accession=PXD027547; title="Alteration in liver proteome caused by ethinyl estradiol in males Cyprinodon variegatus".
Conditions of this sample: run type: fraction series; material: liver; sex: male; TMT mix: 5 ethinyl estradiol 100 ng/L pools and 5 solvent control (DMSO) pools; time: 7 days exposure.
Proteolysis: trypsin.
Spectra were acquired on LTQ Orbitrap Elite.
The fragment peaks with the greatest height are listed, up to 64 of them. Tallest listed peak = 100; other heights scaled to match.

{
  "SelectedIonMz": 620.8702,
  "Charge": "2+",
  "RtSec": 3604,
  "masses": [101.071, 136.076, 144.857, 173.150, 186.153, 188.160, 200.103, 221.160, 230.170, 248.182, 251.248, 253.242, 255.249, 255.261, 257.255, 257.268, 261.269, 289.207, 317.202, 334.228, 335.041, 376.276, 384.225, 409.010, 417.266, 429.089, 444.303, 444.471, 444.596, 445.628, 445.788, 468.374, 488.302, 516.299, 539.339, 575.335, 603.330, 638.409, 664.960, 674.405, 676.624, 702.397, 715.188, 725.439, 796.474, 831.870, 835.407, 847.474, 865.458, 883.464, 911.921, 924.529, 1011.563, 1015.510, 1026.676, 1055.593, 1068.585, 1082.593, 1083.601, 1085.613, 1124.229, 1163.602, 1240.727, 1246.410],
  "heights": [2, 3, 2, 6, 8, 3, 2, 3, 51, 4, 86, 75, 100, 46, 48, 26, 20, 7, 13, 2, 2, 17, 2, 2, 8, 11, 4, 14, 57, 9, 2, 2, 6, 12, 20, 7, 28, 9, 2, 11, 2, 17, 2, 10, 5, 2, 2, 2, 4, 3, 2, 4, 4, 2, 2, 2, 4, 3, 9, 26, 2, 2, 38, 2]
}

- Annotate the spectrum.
  y1 = 376.276, y2 = 539.339, y3 = 638.409, y4 = 725.439, y5 = 796.474, y6 = 924.529, b1 = 317.202, b3 = 516.299, b4 = 603.330, b5 = 702.397, b6 = 865.458, a1 = 289.207, a2 = 417.266, a3 = 488.302, a4 = 575.335, a5 = 674.405, precursor = 1240.727, Q immonium = 101.071, Y immonium = 136.076, cleaved tag = 230.170

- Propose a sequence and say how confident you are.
  #1 (+229.16)-SQASVYK(+229.16): almost certain, 99%

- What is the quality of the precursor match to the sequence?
  Expected m/z 620.8687; deviation +2.4 ppm.

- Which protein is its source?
  Alpha-mannosidase (A0A3Q2E2J6), residues 241 to 247.

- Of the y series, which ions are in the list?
  y1, y2, y3, y4, y5 and y6.

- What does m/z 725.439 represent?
  The peak at m/z 725.439 is y4: the last 4 residues (SVYK), charge 1+.